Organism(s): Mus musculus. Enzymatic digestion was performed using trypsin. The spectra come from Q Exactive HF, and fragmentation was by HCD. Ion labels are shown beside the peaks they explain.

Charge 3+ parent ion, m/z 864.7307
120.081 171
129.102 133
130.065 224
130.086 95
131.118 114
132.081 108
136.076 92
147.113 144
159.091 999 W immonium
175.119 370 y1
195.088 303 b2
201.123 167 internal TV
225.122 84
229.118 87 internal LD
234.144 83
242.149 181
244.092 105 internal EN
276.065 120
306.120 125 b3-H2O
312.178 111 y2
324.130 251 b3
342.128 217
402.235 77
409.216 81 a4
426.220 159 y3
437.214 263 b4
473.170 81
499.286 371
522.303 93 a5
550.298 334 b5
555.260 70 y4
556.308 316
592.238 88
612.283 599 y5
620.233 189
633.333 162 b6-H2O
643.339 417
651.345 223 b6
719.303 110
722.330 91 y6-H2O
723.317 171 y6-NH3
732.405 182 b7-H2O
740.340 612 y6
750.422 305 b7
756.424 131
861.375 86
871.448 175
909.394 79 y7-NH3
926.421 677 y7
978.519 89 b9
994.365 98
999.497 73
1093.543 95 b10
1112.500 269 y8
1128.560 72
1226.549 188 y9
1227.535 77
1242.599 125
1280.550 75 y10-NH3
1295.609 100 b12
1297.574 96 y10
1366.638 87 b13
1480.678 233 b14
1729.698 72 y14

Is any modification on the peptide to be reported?
Negative.

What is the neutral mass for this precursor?
By the relation M = (m/z − 1.00728) × 3, M is 2591.170 Da.

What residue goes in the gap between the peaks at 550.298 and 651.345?
That is a gap of 101.047, so it matches threonine (T) (residue mass 101.048).

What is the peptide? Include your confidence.
HGELITVLDDSDANWWQGENHR - 99%

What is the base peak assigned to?
The peak at m/z 159.091 comes from W immonium, that is, the immonium ion of tryptophan.

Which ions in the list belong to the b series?
b2, b3, b4, b5, b6, b7, b9, b10, b12, b13 and b14.